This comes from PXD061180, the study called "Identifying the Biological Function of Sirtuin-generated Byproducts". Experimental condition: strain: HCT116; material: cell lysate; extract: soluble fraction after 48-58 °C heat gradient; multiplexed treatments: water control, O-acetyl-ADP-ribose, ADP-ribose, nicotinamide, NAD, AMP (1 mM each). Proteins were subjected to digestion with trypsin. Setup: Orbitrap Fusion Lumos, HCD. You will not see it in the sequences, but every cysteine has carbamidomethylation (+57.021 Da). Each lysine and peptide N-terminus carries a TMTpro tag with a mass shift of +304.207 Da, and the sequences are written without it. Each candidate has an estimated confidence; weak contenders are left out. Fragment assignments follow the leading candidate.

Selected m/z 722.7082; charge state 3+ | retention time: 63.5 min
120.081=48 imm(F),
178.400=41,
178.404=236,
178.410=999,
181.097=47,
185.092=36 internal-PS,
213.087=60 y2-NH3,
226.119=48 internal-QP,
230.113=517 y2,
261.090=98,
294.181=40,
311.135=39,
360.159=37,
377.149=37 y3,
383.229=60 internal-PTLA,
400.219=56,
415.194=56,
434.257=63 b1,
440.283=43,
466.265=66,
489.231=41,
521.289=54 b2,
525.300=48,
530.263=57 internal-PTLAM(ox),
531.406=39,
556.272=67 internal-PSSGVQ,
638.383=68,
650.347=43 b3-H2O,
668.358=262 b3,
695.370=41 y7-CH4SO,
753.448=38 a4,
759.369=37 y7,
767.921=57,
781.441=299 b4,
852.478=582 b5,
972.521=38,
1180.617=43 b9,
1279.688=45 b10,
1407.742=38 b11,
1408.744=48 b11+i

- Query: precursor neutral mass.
  Using (m/z − 1.00728) × 3, the mass is 2165.103 Da.

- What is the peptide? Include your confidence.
  ESFLAPSSGVQPTLAM(ox)PN
Certainty: 0.99

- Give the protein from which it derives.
  Desmoglein-2 (DSG2, Q14126), residues 1020 to 1037.

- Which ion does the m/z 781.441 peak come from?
  That's b4 at m/z 781.441, in other words the first 4 residues (ESFL), charge 1+.

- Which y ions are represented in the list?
  y2, y3 and y7.

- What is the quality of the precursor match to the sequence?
  Calculated m/z 722.7072 implies an error of +1.3 ppm.